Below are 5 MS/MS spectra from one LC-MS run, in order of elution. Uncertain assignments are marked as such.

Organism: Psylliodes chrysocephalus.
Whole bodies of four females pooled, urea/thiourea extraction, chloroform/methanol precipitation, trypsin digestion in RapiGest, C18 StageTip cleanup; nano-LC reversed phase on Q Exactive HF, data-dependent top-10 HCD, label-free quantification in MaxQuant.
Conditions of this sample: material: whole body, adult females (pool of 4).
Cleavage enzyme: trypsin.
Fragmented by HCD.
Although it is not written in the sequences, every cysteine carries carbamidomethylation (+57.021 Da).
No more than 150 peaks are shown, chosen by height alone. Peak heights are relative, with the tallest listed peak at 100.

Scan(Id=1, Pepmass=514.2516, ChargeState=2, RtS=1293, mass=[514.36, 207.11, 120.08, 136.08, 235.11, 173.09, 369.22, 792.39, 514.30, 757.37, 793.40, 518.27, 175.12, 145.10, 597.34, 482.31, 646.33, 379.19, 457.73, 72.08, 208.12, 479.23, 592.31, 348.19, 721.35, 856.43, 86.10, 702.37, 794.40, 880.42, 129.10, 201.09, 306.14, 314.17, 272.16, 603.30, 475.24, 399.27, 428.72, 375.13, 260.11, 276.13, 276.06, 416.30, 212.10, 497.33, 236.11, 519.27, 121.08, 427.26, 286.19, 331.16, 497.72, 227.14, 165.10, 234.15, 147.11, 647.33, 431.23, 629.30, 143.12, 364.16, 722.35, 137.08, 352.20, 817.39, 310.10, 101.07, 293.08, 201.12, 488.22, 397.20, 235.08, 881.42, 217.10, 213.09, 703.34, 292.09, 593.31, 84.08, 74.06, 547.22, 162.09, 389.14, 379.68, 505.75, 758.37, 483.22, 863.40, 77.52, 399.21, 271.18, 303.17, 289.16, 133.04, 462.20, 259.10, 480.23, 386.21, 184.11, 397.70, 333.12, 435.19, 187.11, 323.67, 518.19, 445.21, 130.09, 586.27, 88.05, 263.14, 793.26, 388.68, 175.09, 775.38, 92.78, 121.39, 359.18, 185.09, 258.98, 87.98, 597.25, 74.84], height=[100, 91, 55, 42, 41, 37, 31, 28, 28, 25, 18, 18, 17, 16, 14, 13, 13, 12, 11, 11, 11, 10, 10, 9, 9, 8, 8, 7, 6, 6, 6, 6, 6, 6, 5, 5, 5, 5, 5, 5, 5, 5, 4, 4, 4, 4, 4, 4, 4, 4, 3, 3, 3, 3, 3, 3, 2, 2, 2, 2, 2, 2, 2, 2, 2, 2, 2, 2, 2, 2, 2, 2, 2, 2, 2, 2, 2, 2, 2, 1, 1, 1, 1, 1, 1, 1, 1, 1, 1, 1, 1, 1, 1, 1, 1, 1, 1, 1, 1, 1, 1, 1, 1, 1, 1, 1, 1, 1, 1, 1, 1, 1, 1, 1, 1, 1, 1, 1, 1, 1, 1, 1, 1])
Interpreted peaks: 84.08 -> immonium K-NH3 | 86.10 -> immonium L/I | 129.10 -> y1-H2O | 130.09 -> y1-NH3 | 136.08 -> immonium Y | 137.08 -> immonium Y iso1 | 147.11 -> y1 | 207.11 -> a2 | 208.12 -> a2 iso1 | 217.10 -> b2-H2O | 234.15 -> y2 | 235.11 -> b2 | 236.11 -> b2 iso1 | 306.14 -> b3 | 314.17 -> int AEI | 331.16 -> y3-NH3 | 333.12 -> int MNS | 348.19 -> y3 | 359.18 -> int IMN | 435.19 -> b4 | 462.20 -> y4-NH3 | 479.23 -> y4 | 480.23 -> y4 iso1 | 488.22 -> int EIMN | 592.31 -> y5 | 703.34 -> y6-H2O | 721.35 -> y6 | 722.35 -> y6 iso1 | 792.39 -> y7 | 793.40 -> y7 iso1 | 794.40 -> y7 iso2
Rank 1: AYAEIMNSK selected as M+1
P(correct): 99%
Monoisotopic mass: 1025.4852 Da; Backbone bonds with an ion: 7 of 8; Neutral mass: 1026.489 Da (M+1 peak); Order taken from the database: A1-Y2

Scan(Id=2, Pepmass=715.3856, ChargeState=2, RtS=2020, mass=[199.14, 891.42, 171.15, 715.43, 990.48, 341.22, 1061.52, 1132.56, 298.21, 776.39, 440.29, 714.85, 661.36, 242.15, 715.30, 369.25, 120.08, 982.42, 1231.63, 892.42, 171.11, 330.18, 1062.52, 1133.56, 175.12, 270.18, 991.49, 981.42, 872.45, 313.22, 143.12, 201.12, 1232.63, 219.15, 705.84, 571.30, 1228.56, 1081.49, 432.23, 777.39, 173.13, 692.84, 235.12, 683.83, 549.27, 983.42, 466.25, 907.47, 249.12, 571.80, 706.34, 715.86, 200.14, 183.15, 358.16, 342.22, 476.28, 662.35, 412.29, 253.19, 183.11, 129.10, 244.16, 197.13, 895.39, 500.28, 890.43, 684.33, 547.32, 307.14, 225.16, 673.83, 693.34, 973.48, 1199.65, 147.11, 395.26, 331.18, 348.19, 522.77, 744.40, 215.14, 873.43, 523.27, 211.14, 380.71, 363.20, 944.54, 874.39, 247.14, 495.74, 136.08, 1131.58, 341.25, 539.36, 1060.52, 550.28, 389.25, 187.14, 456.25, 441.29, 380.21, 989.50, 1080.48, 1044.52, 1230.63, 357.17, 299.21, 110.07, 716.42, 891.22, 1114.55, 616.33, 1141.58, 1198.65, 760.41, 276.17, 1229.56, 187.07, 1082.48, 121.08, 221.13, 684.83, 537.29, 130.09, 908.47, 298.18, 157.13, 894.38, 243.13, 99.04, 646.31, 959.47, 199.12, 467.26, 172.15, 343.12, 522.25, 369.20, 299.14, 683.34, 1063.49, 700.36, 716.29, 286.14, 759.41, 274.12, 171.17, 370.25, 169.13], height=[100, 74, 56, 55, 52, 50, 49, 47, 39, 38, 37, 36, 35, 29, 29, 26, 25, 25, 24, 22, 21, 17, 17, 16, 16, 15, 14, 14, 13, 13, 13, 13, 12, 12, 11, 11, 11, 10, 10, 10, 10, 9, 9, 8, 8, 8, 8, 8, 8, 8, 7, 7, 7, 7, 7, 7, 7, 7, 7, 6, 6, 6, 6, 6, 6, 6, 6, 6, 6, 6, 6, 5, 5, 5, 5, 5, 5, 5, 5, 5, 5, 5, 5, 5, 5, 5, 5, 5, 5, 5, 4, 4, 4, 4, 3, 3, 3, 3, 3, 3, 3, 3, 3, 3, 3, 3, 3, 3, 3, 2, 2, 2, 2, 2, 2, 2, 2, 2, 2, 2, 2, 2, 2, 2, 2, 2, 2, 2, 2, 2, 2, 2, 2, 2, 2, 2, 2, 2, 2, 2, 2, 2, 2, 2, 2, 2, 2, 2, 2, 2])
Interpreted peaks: 143.12 -> int VA-CO | 171.11 -> int VA | 171.15 -> a2 | 172.15 -> a2 iso1 | 173.13 -> int SL-CO | 175.12 -> y1 | 183.11 -> int SL-H2O | 187.14 -> int LT-CO | 197.13 -> int LT-H2O | 199.14 -> b2 | 201.12 -> int SL | 215.14 -> int LT | 242.15 -> int VAA | 270.18 -> int VVA | 276.17 -> y2 | 286.14 -> int AVD | 298.21 -> b3 | 299.21 -> b3 iso1 | 341.22 -> int VVAA | 341.25 -> a4 | 342.22 -> int VVAA iso1 | 357.17 -> int AAVD | 369.25 -> b4 | 370.25 -> b4 iso1 | 389.25 -> y3 | 412.29 -> a5 | 440.29 -> b5 | 441.29 -> b5 iso1 | 476.28 -> y4 | 495.74 -> y9++ | 539.36 -> b6 | 547.32 -> y5 | 661.36 -> y6 | 776.39 -> y7 | 777.39 -> y7 iso1 | 874.39 -> y8-NH3 | 891.42 -> y8 | 892.42 -> y8 iso1 | 990.48 -> y9 | 991.49 -> y9 iso1 | 1061.52 -> y10 | 1062.52 -> y10 iso1 | 1114.55 -> y11-H2O | 1132.56 -> y11 | 1133.56 -> y11 iso1 | 1231.63 -> y12 | 1232.63 -> y12 iso1
Rank 1: VVVAAVDN[+0.9840]NASLTR
P(correct): 65%
Runners-up: VVVAAVDNN[+0.9840]ASLTR - 35%
Positional isomers that this scan does not fully resolve.
Neutral mass: 1428.757 Da

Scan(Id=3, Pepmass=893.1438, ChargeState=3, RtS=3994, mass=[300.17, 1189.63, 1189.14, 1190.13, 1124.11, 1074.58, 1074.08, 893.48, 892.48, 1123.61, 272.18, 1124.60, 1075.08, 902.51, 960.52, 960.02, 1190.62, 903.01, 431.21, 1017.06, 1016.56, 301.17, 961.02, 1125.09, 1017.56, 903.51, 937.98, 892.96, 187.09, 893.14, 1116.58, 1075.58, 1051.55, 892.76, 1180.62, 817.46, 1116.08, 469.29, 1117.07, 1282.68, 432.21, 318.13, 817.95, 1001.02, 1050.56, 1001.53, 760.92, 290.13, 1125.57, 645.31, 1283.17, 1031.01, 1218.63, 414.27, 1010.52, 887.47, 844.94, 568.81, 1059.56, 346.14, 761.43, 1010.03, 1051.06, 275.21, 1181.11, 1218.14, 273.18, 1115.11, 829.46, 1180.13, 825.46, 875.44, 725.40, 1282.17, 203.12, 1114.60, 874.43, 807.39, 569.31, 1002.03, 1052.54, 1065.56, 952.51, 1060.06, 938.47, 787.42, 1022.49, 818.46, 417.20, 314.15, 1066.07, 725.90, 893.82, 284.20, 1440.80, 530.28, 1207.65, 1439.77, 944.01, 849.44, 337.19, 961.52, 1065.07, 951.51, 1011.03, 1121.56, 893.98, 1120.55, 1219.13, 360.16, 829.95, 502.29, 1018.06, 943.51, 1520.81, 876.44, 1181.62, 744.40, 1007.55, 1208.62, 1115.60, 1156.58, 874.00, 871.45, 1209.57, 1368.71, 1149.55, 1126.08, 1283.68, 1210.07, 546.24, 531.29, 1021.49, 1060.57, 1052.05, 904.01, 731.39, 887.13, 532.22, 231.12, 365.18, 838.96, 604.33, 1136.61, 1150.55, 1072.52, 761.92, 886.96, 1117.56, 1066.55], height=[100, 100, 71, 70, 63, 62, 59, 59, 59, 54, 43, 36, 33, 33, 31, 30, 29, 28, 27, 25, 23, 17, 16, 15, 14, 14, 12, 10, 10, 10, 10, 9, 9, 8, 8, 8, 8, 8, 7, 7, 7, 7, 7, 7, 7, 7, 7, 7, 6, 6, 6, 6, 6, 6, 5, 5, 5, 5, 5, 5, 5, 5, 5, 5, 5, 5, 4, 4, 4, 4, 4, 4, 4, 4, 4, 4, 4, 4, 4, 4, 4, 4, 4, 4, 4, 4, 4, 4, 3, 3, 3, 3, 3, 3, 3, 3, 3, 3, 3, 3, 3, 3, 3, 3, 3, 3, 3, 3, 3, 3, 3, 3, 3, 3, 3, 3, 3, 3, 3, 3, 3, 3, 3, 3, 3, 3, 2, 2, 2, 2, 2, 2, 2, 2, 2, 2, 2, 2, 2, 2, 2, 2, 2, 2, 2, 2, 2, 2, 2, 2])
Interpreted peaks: 203.12 -> int MV-CO | 231.12 -> int MV | 272.18 -> a2 | 273.18 -> a2 iso1 | 275.21 -> y2 | 284.20 -> int GLL | 290.13 -> int WM-CO | 300.17 -> b2 | 301.17 -> b2 iso1 | 318.13 -> int WM | 346.14 -> int MVD | 417.20 -> int WMV | 431.21 -> b3 | 432.21 -> b3 iso1 | 469.29 -> y4 | 502.29 -> a4 | 530.28 -> b4 | 531.29 -> b4 iso1 | 532.22 -> int WMVD | 604.33 -> y11++ | 645.31 -> b5 | 725.40 -> y13++ | 760.92 -> y14++ | 817.46 -> y15++ | 817.95 -> y15++ iso1 | 825.46 -> y8 | 874.00 -> y16++ | 887.13 -> precursor-NH3+++ | 887.47 -> precursor-NH3+++ iso1 | 902.51 -> y17++ | 903.01 -> y17++ iso1 | 903.51 -> y17++ iso2 | 904.01 -> y17++ iso3 | 951.51 -> y18-NH3++ | 960.02 -> y18++ | 960.52 -> y18++ iso1 | 961.02 -> y18++ iso2 | 961.52 -> y18++ iso3 | 1007.55 -> y19-H2O++ | 1016.56 -> y19++ | 1017.06 -> y19++ iso1 | 1017.56 -> y19++ iso2 | 1018.06 -> y19++ iso3 | 1051.55 -> y10 | 1065.07 -> y20-H2O++ | 1074.08 -> y20++ | 1074.58 -> y20++ iso1 | 1075.08 -> y20++ iso2 | 1075.58 -> y20++ iso3 | 1114.60 -> y21-H2O++ | 1115.11 -> y21-H2O++ iso1 | 1115.60 -> y21-H2O++ iso2 | 1123.61 -> y21++ | 1124.11 -> y21++ iso1 | 1124.60 -> y21++ iso2 | 1180.13 -> y22-H2O++ | 1180.62 -> y22-NH3++ | 1181.11 -> y22-NH3++ iso1 | 1181.62 -> y22-NH3++ iso2 | 1189.14 -> y22++ | 1189.63 -> y22++ iso1 | 1190.13 -> y22++ iso2 | 1190.62 -> y22++ iso3 | 1207.65 -> y11 | 1282.17 -> y23++ | 1282.68 -> y23++ iso1 | 1520.81 -> y14
Rank 1: IWMVDIDGLLALERPEGGLEGHKK selected as M+1
P(correct): 99%
Monoisotopic mass: 2675.4105 Da; Backbone bonds with an ion: 16 of 23; Neutral mass: 2676.410 Da (M+1 peak); Order taken from the database: L12-E13, P15-E16, G17-E20, G21-H22

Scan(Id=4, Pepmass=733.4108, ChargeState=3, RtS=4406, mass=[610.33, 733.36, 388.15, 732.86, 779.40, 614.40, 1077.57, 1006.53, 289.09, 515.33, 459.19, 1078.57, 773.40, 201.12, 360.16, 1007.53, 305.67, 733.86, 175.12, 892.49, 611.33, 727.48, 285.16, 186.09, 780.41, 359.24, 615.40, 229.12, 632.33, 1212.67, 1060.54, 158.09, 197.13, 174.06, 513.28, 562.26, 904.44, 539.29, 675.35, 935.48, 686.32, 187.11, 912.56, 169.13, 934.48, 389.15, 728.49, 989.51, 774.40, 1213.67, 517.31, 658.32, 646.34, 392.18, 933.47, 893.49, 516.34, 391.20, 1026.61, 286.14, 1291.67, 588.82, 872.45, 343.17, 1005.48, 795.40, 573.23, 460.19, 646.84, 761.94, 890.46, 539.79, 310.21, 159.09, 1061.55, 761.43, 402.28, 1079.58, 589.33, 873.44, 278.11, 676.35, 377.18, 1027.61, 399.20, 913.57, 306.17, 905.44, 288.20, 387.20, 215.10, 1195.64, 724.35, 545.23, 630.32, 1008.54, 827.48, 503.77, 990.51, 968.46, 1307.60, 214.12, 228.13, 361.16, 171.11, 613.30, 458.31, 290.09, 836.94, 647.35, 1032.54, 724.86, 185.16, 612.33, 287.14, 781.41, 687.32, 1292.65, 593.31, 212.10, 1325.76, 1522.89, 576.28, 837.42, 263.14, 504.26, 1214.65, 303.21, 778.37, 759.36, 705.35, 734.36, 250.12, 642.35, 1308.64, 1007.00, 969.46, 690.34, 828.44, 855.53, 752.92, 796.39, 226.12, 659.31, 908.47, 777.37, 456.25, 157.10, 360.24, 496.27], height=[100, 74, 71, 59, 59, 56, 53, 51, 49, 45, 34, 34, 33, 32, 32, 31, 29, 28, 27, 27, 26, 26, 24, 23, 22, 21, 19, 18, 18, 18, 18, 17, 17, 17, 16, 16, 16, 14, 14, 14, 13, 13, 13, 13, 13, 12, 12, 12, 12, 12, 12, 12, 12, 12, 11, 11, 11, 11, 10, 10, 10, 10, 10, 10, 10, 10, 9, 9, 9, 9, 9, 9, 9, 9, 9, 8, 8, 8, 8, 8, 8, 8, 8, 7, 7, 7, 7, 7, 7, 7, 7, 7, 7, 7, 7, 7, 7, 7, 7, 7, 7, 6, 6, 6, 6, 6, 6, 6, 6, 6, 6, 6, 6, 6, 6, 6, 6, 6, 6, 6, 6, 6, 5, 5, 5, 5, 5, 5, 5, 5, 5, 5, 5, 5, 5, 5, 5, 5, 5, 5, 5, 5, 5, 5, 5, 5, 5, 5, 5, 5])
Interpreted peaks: 158.09 -> a2 | 175.12 -> y1 | 186.09 -> b2 | 228.13 -> int GVA | 285.16 -> b3 | 288.20 -> y2 | 310.21 -> int LPV | 359.24 -> y3 | 377.18 -> int VNY | 391.20 -> int NYL | 399.20 -> b4 | 458.31 -> y4 | 515.33 -> y5 | 516.34 -> y5 iso1 | 545.23 -> b5-NH3 | 562.26 -> b5 | 614.40 -> y6 | 615.40 -> y6 iso1 | 647.35 -> a6 | 658.32 -> b6-NH3 | 675.35 -> b6 | 676.35 -> b6 iso1 | 727.48 -> y7 | 728.49 -> y7 iso1 | 752.92 -> y15-NH3++ | 912.56 -> y9 | 913.57 -> y9 iso1 | 1026.61 -> y10 | 1027.61 -> y10 iso1 | 1195.64 -> y12-NH3 | 1212.67 -> y12 | 1213.67 -> y12 iso1 | 1325.76 -> y13
Rank 1: NAVNYLPVIGENGQIVGVAIR selected as M+2
P(correct): 99%
Monoisotopic mass: 2195.2063 Da; Backbone bonds with an ion: 16 of 20; Neutral mass: 2197.211 Da (M+2 peak); Order taken from the database: N1-A2, P7-V8, G10-E11, G13-Q14

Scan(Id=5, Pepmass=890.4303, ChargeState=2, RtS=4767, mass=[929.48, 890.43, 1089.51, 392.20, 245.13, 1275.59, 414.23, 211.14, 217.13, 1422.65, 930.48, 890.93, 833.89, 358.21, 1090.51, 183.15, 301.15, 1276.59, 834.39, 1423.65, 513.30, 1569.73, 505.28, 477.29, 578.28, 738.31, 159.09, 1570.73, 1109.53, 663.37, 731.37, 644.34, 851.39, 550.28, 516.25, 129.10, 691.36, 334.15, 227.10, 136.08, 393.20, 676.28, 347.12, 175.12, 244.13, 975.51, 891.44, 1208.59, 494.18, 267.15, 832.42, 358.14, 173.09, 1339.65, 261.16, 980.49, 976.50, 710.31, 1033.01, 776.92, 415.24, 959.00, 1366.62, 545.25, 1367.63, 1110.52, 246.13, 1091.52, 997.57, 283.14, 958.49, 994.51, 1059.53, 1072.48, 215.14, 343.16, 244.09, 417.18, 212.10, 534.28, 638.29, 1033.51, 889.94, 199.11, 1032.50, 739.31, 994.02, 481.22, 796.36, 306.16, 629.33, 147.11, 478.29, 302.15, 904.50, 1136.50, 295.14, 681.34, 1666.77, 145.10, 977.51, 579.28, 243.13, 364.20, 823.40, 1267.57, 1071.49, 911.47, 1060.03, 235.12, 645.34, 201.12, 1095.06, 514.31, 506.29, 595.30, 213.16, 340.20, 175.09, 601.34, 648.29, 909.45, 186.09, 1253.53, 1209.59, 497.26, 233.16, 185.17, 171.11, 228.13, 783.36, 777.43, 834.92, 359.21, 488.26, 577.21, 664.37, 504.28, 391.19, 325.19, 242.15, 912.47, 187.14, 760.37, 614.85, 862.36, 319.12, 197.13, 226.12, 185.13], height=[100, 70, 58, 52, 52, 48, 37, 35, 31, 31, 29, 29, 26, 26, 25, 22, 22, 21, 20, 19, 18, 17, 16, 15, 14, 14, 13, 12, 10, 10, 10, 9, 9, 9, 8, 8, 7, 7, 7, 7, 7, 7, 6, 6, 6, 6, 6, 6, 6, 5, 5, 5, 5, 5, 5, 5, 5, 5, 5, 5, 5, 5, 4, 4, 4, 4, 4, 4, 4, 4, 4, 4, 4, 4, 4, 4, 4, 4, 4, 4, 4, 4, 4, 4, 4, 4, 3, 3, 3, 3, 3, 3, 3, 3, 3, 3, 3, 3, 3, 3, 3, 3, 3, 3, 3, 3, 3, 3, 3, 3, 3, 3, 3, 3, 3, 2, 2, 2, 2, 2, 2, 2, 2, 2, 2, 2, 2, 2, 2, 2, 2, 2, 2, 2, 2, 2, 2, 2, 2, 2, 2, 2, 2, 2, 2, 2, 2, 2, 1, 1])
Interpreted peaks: 129.10 -> y1-H2O | 147.11 -> y1 | 159.09 -> immonium W | 171.11 -> int PT-CO | 183.15 -> a2 | 185.17 -> int VI-CO | 199.11 -> int PT | 211.14 -> b2 | 213.16 -> int VI | 217.13 -> int PF-CO | 245.13 -> int PF | 246.13 -> int PF iso1 | 267.15 -> int FF-CO | 283.14 -> y3-H2O | 295.14 -> int FF | 301.15 -> y3 | 302.15 -> y3 iso1 | 306.16 -> int FW-CO | 319.12 -> int WC-CO | 334.15 -> int FW | 340.20 -> b3-H2O | 347.12 -> int WC | 358.21 -> b3 | 359.21 -> b3 iso1 | 392.20 -> int PFF | 393.20 -> int PFF iso1 | 414.23 -> y4 | 415.24 -> y4 iso1 | 417.18 -> int PTSM | 477.29 -> a4 | 478.29 -> a4 iso1 | 481.22 -> int FFW | 494.18 -> int FWC | 505.28 -> b4 | 506.29 -> b4 iso1 | 513.30 -> y5 | 514.31 -> y5 iso1 | 516.25 -> int PTSMV | 545.25 -> y10++ | 578.28 -> int PFFW | 579.28 -> int PFFW iso1 | 638.29 -> y11++ | 644.34 -> y6 | 645.34 -> y6 iso1 | 663.37 -> a5 | 664.37 -> a5 iso1 | 691.36 -> b5 | 731.37 -> y7 | 738.31 -> int PFFWC | 739.31 -> int PFFWC iso1 | 823.40 -> a6 | 832.42 -> y8 | 833.89 -> y14++ | 834.39 -> y14++ iso1 | 851.39 -> b6 | 890.43 -> precursor++ | 890.93 -> precursor++ iso1 | 891.44 -> precursor++ iso2 | 911.47 -> y9-H2O | 912.47 -> y9-H2O iso1 | 929.48 -> y9 | 930.48 -> y9 iso1 | 1071.49 -> y10-H2O | 1072.48 -> y10-NH3 | 1089.51 -> y10 | 1090.51 -> y10 iso1 | 1091.52 -> y10 iso2 | 1267.57 -> b10 | 1275.59 -> y11 | 1276.59 -> y11 iso1 | 1366.62 -> b11 | 1367.63 -> b11 iso1 | 1422.65 -> y12 | 1423.65 -> y12 iso1 | 1569.73 -> y13 | 1570.73 -> y13 iso1 | 1666.77 -> y14
Rank 1: IPFFWCPTSMVIN[-17.0265]GK
P(correct): 70%
Runners-up: IPFFWCPTSMVIGN[-17.0265]K - 5%
The order of two neighbouring residues is in doubt.
Neutral mass: 1778.846 Da